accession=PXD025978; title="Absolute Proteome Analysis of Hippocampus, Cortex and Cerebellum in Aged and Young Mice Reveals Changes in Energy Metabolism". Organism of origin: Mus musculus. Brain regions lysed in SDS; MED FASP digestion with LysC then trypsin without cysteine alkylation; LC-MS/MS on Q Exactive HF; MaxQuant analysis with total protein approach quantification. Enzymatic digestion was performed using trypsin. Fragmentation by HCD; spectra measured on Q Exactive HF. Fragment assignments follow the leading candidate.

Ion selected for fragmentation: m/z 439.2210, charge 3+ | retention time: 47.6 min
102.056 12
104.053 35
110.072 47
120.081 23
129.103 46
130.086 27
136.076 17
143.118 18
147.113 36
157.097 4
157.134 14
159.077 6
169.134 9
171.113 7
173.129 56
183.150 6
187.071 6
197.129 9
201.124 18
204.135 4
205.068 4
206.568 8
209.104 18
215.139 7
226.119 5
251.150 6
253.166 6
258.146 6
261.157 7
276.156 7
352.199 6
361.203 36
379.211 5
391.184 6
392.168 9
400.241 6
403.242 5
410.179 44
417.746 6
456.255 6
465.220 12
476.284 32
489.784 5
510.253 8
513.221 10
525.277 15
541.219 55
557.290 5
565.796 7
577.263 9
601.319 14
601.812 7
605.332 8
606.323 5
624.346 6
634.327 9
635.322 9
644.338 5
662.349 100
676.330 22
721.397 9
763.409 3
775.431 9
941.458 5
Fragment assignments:
y(4) 476.284
y(5) +E 605.332
y(6) +G 662.349
y(7) +L 775.431
b(2) +HA 209.104
b(4) +SN 410.179
b(5) +M 541.219
y(6)-H2O 644.338
y(7)-H2O^2 379.211
b(4)-H2O 392.168
a(5) 513.221
GELR internal 456.255
imm(E) 102.056
imm(M) 104.053
imm(H) 110.072
Possible peptides:
1. HASNMLGELRTS, 0.99
Modifications: none
Precursor error: +4.7 ppm
Explained intensity: 40%
Bond coverage: 6 of 11
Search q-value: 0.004
From protein: Vacuolar protein sorting-associated protein 35 (Vps35, Q9EQH3)
Neutral mass: 1314.641 Da
Residues the ladder does not order: H1-A2, S3-N4, L9-S12